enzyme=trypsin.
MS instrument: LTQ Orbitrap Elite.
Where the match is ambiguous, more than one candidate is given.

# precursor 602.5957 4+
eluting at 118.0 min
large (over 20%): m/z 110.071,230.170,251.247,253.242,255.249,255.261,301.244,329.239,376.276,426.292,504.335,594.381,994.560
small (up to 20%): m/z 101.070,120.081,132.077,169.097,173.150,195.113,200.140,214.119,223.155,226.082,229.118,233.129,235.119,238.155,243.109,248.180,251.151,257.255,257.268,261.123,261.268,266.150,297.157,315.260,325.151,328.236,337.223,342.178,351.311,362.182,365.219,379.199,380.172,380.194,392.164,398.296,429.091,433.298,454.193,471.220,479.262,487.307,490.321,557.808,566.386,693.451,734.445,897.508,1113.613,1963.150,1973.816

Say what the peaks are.
101.070 = Imm-Q, 110.071 = Imm-H, 169.097 = internal PA, 195.113 = internal PP, 214.119 = internal VN, 223.155 = internal LH-28, 229.118 = internal VE, 230.170 = cleaved tag, 233.129 = internal PY-28, 235.119 = internal HP, 243.109 = internal NQ, 251.151 = internal LH, 261.123 = internal PY, 266.150 = internal PPA, 301.244 = a1, 329.239 = b1, 342.178 = internal VNQ, 362.182 = internal ELH-18, 365.219 = internal PPAV, 376.276 = y1, 380.194 = internal ELH, 392.164 = internal PYM, 398.296 = a2, 426.292 = b2, 471.220 = internal NQVE, 479.262 = internal VELH, 487.307 = y2-17, 504.335 = y2, 566.386 = a4, 594.381 = b4, 693.451 = b5, 734.445 = y4, 897.508 = y5, 994.560 = y6

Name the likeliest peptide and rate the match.
  (tmt)-VPPAVNQVELHPYMVQK(tmt) [confident, 99%]

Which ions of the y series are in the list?
y1, y2, y4, y5 and y6.